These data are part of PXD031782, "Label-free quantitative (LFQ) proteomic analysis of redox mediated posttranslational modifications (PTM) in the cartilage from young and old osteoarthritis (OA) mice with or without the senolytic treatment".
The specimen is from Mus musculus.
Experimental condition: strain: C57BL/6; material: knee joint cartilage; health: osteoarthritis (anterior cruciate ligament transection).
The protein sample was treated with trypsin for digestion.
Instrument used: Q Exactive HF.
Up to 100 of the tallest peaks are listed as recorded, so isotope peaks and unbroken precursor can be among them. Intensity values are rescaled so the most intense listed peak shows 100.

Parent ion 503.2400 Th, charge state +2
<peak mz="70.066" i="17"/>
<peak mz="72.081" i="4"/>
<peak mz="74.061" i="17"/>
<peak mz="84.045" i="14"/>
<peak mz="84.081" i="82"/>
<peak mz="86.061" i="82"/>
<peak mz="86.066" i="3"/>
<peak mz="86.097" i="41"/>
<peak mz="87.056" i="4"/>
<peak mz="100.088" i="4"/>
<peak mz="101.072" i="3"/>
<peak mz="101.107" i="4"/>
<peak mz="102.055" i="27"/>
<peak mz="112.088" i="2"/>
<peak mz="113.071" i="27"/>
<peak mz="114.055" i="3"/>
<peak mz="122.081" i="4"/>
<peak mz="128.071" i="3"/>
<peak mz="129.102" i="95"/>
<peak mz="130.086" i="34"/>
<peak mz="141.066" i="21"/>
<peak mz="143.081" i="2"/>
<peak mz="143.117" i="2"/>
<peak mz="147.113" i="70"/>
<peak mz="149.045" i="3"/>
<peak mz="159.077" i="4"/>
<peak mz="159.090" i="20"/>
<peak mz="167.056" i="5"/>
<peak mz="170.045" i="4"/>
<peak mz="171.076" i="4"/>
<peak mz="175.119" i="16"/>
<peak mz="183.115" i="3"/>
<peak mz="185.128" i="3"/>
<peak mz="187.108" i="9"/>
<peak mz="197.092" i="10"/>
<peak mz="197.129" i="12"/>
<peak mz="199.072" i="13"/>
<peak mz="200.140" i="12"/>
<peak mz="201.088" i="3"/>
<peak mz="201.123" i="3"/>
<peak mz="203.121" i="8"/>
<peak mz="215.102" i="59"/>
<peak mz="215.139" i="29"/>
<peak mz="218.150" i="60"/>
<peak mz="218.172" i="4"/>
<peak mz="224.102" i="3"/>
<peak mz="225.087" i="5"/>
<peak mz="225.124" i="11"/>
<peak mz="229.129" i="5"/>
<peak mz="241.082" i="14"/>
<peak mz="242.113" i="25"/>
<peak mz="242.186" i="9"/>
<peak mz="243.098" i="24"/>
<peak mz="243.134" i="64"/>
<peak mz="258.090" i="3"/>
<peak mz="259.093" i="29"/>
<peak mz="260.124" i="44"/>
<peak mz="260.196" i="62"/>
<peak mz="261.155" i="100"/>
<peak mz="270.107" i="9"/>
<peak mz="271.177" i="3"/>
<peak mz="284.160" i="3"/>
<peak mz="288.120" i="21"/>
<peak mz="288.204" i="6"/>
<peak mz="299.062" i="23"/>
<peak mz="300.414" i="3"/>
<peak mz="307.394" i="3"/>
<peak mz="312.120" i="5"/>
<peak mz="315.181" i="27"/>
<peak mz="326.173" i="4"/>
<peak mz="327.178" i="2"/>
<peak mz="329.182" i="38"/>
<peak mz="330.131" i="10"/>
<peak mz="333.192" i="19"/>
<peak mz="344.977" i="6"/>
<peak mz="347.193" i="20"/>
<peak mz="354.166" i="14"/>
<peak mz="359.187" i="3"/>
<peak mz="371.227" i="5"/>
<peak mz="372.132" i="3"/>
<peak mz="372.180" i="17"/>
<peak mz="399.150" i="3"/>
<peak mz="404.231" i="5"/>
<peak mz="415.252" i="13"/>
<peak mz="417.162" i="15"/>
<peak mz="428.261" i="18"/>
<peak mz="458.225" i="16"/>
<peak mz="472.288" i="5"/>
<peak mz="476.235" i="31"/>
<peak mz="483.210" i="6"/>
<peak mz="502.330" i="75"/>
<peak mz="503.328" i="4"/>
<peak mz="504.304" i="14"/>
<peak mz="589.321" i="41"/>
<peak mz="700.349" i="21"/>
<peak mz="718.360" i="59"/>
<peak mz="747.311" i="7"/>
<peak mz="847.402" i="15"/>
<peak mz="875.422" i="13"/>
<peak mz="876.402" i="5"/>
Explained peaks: 147.11 y1; 218.15 y2; 347.19 y3; 476.24 y4; 589.32 y5; 718.36 y6; 847.40 y7; 159.08 b1; 288.12 b2; 417.16 b3; 129.10 y1-18; 130.09 y1-17; 200.14 y2-18; 201.12 y2-17; 329.18 y3-18; 458.23 y4-18; 700.35 y6-18; 270.11 b2-18; 399.15 b3-18; 260.12 a2; 312.12 int(EEA-18); 330.13 int(EEA); 74.06 immonium T; 84.05 immonium E-18; 84.08 immonium K-17; 86.10 immonium L/I; 101.11 immonium K; 102.06 immonium E
Candidate peptides:
* [Carbamidomethyl]-TEELEEAK - strong, 90%
Modified residues: carbamidomethylation on the N-terminus
Chemical formula: C41H68N10O19
Monoisotopic mass: 1004.4662 Da
Error: -0.8 ppm
Precursor neutral mass: 1004.465 Da
Order taken from the database: none